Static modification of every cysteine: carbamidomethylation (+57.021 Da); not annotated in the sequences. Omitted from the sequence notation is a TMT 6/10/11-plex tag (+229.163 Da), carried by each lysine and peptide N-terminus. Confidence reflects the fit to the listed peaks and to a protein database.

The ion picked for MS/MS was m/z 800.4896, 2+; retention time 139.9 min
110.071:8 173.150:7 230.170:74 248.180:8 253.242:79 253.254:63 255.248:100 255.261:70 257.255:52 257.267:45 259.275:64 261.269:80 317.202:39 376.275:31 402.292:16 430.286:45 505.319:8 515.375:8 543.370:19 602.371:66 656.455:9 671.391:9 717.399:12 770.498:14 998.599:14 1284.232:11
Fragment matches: {"376.275": "y1", "505.319": "y2", "602.371": "y3", "717.399": "y4", "317.202": "b1", "430.286": "b2", "543.370": "b3", "656.455": "b4", "770.498": "b5", "998.599": "b7", "402.292": "a2", "515.375": "a3", "230.170": "intact tag"}
Putative peptide: SIILNLDPEK
Conf.: 99%
Alternative assignments: n/a
Modifications: only the fixed ones | Chemical formula: C67[13C]8H128N14[15N]2O21 | Error: -0.2 ppm | Bonds covered: 9 of 9 | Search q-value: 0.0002 | From protein: Leucine-rich PPR motif-containing protein, mitochondrial (MGAL_10B060224, A0A8B6CJW3)

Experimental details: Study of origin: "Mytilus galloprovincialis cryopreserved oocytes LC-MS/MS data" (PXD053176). Sample organism: Mytilus galloprovincialis. Conditions of this sample: material: oocytes; multiplexed conditions: seawater control, DMSO 1.5 M, ethylene glycol 1.5 M, each cryoprotectant with flash freezing or monitored slow freezing; fraction: 6. Digestion of the proteins employed trypsin. Mass spectrometer: LTQ Orbitrap Elite.